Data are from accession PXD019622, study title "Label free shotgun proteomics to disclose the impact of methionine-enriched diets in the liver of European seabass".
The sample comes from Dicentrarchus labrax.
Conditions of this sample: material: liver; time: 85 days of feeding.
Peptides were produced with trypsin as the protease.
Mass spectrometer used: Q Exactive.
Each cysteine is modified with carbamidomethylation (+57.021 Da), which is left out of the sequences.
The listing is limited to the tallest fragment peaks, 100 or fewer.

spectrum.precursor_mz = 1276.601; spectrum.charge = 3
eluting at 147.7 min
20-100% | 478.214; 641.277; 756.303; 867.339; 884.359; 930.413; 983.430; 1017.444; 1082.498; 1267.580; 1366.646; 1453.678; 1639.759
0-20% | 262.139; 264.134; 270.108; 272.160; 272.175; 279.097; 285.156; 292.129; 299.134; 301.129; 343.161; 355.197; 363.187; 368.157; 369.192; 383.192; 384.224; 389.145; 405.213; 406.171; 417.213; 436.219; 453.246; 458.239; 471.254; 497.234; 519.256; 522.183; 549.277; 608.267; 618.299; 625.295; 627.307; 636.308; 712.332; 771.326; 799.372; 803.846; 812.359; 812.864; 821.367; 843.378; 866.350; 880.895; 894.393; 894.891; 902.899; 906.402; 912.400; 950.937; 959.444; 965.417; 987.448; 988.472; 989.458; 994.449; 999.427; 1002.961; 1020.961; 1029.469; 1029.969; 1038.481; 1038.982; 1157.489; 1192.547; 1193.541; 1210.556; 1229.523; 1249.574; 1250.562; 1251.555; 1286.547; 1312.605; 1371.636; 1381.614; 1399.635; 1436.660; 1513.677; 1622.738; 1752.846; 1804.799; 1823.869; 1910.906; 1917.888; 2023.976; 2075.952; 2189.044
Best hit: SPNSLHYMSPDGLNQYLSALWSVGQVVQDYDTDK
Chance of being right: 99%
Calculated mass: 3826.7785 Da; Explained intensity: 91%; Backbone bonds with an ion: 27 of 33; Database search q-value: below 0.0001; From protein: Cpne1 protein (CPNE1, E6ZGF6); Residues: 178-211; Protein's organism: Dicentrarchus labrax; Observed mass: 3826.781 Da; Order taken from the database: S1-N3, S4-H6, P10-D11, D33-K34
Peak assignments: y2 = 262.139, int(QY-CO) = 264.134, int(PDG) = 270.108, int(LSA) = 272.160, int(DY) = 279.097, int(GLN) = 285.156, int(QY) = 292.129, b3 = 299.134, int(HY) = 301.129, int(VQD) = 343.161, y3 = 363.187, b4-H2O = 368.157, int(PDGL) = 383.192, int(VGQV) = 384.224, int(QYL) = 405.213, int(NQY) = 406.171, int(SALW) = 458.239, y4 = 478.214, int(PDGLN) = 497.234, int(LNQY) = 519.256, int(QDYD) = 522.183, int(PNSLH) = 549.277, b6-H2O = 618.299, int(PDGLNQ) = 625.295, b6 = 636.308, y5 = 641.277, y6 = 756.303, b7 = 799.372, b15-H2O 2+ = 812.359, b15-NH3 2+ = 812.864, b15 2+ = 821.367, y7-H2O = 866.350, y7-NH3 = 867.339, y7 = 884.359, b16-NH3 2+ = 894.393, b16-NH3 2+ iso1 = 894.891, b16 2+ = 902.899, b8-H2O = 912.400, b8 = 930.413, b17-NH3 2+ = 950.937, b17 2+ = 959.444, y8-H2O = 965.417, y8 = 983.430, b18-NH3 2+ = 994.449, b9-H2O = 999.427, b18 2+ = 1002.961, b9 = 1017.444, b19-H2O 2+ = 1029.469, b19-NH3 2+ = 1029.969, b19 2+ = 1038.481, b19 2+ iso1 = 1038.982, y9 = 1082.498, y10-H2O = 1192.547, y10-NH3 = 1193.541, y10 = 1210.556, b11 = 1229.523, y11-H2O = 1249.574, y11-NH3 = 1250.562, y11-NH3 iso1 = 1251.555, y11 = 1267.580, b12 = 1286.547, y12 = 1366.646, a13 = 1371.636, b13-H2O = 1381.614, b13 = 1399.635, y13-NH3 = 1436.660, y13 = 1453.678, b14 = 1513.677, y14-NH3 = 1622.738, y14 = 1639.759, y15 = 1752.846, b16 = 1804.799, y16 = 1823.869, y17 = 1910.906, b17 = 1917.888, y18 = 2023.976, b19 = 2075.952, b20 = 2189.044